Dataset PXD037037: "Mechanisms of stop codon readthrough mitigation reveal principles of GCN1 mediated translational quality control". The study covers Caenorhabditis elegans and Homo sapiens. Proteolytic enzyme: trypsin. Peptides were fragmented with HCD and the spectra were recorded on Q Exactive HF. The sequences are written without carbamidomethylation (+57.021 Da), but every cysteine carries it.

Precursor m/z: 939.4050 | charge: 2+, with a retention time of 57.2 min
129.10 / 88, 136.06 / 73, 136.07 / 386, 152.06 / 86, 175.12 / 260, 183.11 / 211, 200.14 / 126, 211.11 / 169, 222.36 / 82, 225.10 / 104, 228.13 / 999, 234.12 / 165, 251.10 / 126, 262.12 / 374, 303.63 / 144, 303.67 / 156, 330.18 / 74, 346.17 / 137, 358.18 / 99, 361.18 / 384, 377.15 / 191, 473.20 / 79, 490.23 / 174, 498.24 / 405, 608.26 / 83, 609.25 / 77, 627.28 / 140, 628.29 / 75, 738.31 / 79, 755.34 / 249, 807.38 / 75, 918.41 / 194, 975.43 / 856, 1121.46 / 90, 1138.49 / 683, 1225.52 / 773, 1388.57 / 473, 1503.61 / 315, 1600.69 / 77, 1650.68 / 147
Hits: {"LNFDYSYGYQEHGER": "very strong"}
Modified residues: none; Monoisotopic mass: 1876.8016 Da; Cleavages seen: 12 of 14; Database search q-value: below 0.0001; Protein match: La-related protein 1B (LARP1B, Q659C4); Position in protein: 168-182; Species: Homo sapiens; Order not fixed by the main ion series: L1-N2, G13-E14
Labelled peaks: Imm-Y (136.07), y1 (175.12), a2 (200.14), b2-NH3 (211.11), b2 (228.13), internal NF-CO (234.12), internal YS (251.10), internal NF (262.12), b3-NH3 (358.18), y3 (361.18), internal NFD (377.15), b4-NH3 (473.20), b4 (490.23), y4 (498.24), y5 (627.28), y6-NH3 (738.31), y6 (755.34), y7 (918.41), y8 (975.43), y9-NH3 (1121.46), y9 (1138.49), y10 (1225.52), y11 (1388.57), y12 (1503.61), y13 (1650.68)